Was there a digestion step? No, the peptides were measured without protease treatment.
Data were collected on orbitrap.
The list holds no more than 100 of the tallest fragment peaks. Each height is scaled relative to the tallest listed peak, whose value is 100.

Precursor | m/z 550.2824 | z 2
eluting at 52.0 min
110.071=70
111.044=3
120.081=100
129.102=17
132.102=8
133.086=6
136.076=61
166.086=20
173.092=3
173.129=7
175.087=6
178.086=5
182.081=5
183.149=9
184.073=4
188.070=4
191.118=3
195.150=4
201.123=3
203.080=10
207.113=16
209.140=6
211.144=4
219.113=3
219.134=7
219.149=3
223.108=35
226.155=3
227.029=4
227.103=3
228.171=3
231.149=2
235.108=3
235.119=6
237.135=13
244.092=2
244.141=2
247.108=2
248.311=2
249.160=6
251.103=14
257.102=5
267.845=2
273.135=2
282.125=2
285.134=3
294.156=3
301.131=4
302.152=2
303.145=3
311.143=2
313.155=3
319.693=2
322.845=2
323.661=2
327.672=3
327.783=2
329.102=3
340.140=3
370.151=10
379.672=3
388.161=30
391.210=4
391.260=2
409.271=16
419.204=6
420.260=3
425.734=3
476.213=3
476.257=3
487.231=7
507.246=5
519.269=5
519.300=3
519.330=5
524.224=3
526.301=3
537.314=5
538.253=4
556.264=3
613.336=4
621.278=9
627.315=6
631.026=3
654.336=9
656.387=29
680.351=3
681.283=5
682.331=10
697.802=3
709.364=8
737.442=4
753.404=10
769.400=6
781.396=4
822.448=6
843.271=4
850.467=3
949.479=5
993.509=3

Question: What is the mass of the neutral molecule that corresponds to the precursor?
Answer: 1098.550 Da, which is the difference m/z − 1.00728 multiplied by 2.

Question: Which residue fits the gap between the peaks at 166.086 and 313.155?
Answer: Taking the difference yields 147.069, in agreement with phenylalanine (F), residue mass 147.068.

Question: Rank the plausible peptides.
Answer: SYHVKTAFF (highly likely)

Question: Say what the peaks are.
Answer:
m/z 110.071: imm. H
m/z 120.081: imm. F
m/z 136.076: imm. Y
m/z 166.086: y(1)
m/z 173.092: internal-TA
m/z 191.118: internal-AF-CO
m/z 209.140: internal-HV-CO
m/z 219.113: internal-AF
m/z 223.108: a(2)
m/z 228.171: internal-VK
m/z 237.135: internal-HV
m/z 251.103: b(2)
m/z 273.135: internal-YH-CO
m/z 301.131: internal-YH
m/z 313.155: y(2)
m/z 370.151: b(3)-H2O
m/z 388.161: b(3)
m/z 487.231: b(4)
m/z 613.336: y(5)
m/z 769.400: b(7)-H2O

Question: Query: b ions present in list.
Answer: b2, b3 and b4.